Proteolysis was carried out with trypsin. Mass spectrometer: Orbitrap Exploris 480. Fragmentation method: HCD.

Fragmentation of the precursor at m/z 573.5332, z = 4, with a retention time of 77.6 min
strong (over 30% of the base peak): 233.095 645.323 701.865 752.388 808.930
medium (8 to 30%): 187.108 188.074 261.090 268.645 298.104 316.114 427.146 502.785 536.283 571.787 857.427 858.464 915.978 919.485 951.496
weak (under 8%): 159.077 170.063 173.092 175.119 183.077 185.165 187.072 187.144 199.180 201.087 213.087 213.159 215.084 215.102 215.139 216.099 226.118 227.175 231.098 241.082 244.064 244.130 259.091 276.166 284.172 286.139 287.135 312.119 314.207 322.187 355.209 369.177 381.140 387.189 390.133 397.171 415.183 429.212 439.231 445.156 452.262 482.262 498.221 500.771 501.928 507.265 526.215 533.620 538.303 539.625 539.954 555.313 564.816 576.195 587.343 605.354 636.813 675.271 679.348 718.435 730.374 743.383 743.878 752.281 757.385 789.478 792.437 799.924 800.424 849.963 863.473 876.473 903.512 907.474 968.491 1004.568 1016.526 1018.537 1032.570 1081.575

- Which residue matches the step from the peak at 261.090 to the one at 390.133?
  The distance between the peaks is 129.043, which fits the residue mass of glutamate (E), 129.043.

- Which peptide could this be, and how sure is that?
  MEEADVLTLFERPSHPYTR
Probability correct: 99%
Close rivals: none close

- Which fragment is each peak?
  159.077 = AD-CO internal, 173.092 = EA-CO internal, 175.119 = y1, 183.077 = EA-H2O internal, 185.165 = VL-CO internal, 187.072 = AD internal, 187.108 = DV-CO internal, 187.144 = LT-CO internal, 201.087 = EA internal, 213.159 = VL internal, 215.102 = DV internal, 215.139 = LT internal, 231.098 = EE-CO internal, 233.095 = a2, 241.082 = EE-H2O internal, 259.091 = EE internal, 261.090 = b2, 268.645 = y4^2, 276.166 = y2, 286.139 = ADV internal, 298.104 = EAD-H2O internal, 314.207 = VLT internal, 316.114 = EAD internal, 390.133 = b3, 415.183 = EADV internal, 429.212 = y7^2, 439.231 = y3, 445.156 = EEAD internal, 501.928 = y12^3, 507.265 = y8^2, 536.283 = y4, 539.625 = y13^3, 539.954 = y13^3 M+1, 571.787 = y9^2, 576.195 = b5, 636.813 = y10-NH3^2, 645.323 = y10^2, 675.271 = b6, 701.865 = y11^2, 743.383 = y12-H2O^2, 743.878 = y12-NH3^2, 752.388 = y12^2, 799.924 = y13-H2O^2, 800.424 = y13-NH3^2, 808.930 = y13^2, 857.427 = y7, 858.464 = y14^2, 915.978 = y15^2, 951.496 = y16^2

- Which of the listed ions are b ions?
  b2, b3, b5 and b6.

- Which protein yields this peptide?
  ABC transporter related protein (Pden_1668, A1B2M1), residues 233 to 251.

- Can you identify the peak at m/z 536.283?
  m/z 536.283 corresponds to y4, i.e. the last 4 residues (PYTR), charge 1+.